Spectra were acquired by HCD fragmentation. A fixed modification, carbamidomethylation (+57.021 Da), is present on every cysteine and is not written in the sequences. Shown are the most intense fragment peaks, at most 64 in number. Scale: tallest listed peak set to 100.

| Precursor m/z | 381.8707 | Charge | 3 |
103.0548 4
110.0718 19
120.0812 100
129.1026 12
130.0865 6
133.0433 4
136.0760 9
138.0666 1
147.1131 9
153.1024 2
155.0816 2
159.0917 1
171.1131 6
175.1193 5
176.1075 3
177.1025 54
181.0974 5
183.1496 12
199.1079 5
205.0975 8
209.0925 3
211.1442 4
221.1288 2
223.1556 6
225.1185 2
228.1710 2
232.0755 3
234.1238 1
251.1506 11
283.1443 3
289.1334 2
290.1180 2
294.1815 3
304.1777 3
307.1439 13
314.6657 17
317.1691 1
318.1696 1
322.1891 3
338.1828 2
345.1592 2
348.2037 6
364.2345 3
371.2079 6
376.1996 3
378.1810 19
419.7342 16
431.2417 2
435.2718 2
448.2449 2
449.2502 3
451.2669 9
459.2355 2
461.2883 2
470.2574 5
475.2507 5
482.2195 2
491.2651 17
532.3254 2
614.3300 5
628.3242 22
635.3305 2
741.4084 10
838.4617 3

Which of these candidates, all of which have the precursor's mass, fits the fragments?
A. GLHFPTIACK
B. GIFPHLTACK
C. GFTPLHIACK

GFTPLHIACK, option C. Match counts for b and y ions: 5 for A, 4 for B and 12 for C.

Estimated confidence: very high, 99%
Identified fragments: 147.1131 y1; 307.1439 y2; 378.1810 y3; 491.2651 y4; 628.3242 y5; 314.6657 y5(2+); 741.4084 y6; 371.2079 y6(2+); 838.4617 y7; 419.7342 y7(2+); 470.2574 y8(2+); 205.0975 b2; 129.1026 y1-H2O; 130.0865 y1-NH3; 289.1334 y2-H2O; 290.1180 y2-NH3; 635.3305 b6-H2O; 318.1696 b6-H2O(2+); 177.1025 a2; 376.1996 precursor-NH3(3+); 171.1131 int TP-CO; 181.0974 int TP-H2O; 183.1496 int PL-CO; 199.1079 int TP; 211.1442 int PL; 223.1556 int LH-CO; 232.0755 int AC; 251.1506 int LH; 322.1891 int HIA; 345.1592 int IAC; 348.2037 int PLH; 364.2345 int LHI; 435.2718 int LHIA; 449.2502 int TPLH; 461.2883 int PLHI; 482.2195 int HIAC; 532.3254 int PLHIA; 110.0718 imm. H; 120.0812 imm. F; 133.0433 imm. C(cam)